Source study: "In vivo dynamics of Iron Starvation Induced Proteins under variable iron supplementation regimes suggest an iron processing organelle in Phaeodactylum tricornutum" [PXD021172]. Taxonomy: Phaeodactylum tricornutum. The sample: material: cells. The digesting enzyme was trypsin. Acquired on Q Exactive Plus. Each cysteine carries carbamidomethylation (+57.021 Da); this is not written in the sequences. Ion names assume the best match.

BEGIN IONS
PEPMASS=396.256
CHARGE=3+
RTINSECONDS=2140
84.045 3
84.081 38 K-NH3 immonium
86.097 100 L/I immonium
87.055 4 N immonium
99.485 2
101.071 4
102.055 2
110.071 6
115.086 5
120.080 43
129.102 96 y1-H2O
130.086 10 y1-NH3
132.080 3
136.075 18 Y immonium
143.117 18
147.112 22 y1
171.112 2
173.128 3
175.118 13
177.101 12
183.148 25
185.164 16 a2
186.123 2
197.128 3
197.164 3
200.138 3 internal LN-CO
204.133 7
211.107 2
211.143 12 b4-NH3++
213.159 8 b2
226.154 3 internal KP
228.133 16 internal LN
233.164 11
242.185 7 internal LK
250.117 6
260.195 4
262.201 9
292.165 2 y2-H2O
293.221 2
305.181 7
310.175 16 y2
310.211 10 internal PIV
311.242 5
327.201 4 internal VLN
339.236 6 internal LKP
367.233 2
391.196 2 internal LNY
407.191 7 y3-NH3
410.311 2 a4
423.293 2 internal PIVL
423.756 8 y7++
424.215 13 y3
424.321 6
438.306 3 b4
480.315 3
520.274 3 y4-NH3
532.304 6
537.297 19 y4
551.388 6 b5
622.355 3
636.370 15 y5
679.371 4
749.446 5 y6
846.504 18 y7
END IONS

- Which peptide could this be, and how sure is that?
  VLKPIVLNYK - very high, 99%

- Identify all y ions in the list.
  y1, y2, y3, y4, y5, y6 and y7.

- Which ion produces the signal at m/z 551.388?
  m/z 551.388 is due to b5, that is, the first 5 residues (VLKPI), charge 1+.

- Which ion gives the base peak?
  Peak m/z 86.097 -> L/I immonium: the immonium ion of leucine or isoleucine.